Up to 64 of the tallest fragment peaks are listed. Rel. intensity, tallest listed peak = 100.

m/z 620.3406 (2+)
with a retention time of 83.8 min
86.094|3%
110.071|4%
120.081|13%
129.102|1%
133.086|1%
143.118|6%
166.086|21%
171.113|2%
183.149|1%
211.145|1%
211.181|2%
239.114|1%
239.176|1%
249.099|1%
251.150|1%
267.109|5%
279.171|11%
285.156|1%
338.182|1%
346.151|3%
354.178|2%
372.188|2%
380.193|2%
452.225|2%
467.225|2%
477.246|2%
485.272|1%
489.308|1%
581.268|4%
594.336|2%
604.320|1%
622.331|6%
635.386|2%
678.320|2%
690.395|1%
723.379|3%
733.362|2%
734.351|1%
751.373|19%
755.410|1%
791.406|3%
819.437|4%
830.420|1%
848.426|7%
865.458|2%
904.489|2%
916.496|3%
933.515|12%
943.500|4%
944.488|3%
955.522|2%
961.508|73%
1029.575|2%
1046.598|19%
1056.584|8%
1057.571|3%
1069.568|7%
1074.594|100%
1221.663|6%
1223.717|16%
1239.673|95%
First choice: GLNSIHEPLLF (confidence 99%)
Modifications: none; Mass error: +0.6 ppm; Intensity explained: 89%; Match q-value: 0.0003; Protein's organism: Homo sapiens; Order not fixed by the main ion series: G1-L2
Interpreted peaks: 166.086 = y1, 279.171 = y2, 489.308 = y4, 755.410 = y6, 955.522 = y8, 1069.568 = y9, 171.113 = b2, 285.156 = b3, 372.188 = b4, 485.272 = b5, 622.331 = b6, 751.373 = b7, 848.426 = b8, 961.508 = b9, 1074.594 = b10, 354.178 = b4-18, 604.320 = b6-18, 733.362 = b7-18, 734.351 = b7-17, 830.420 = b8-18, 943.500 = b9-18, 944.488 = b9-17, 1056.584 = b10-18, 1057.571 = b10-17, 143.118 = a2, 594.336 = a6, 723.379 = a7, 933.515 = a9, 1046.598 = a10, 1239.673 = prec, 183.149 = int(PL-28), 211.145 = int(PL), 239.114 = int(HE-28), 249.099 = int(HE-18), 251.150 = int(IH), 267.109 = int(HE), 338.182 = int(SIH), 380.193 = int(IHE), 452.225 = int(NSIH), 467.225 = int(SIHE), 477.246 = int(IHEP), 110.071 = immonium H, 120.081 = immonium F

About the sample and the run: The sample analysed here came from Homo sapiens. Recorded for this sample: run type: fraction series; strain: SK-N-MC expressing HLA-A*02:01; material: cells; health: Ewing sarcoma; treatment: untreated; extract: HLA class I peptides (bb7.2 immunoprecipitation); fraction: 5. Keep in mind that nobody digested this sample with a protease before measuring it. The measurements were made on Orbitrap Fusion.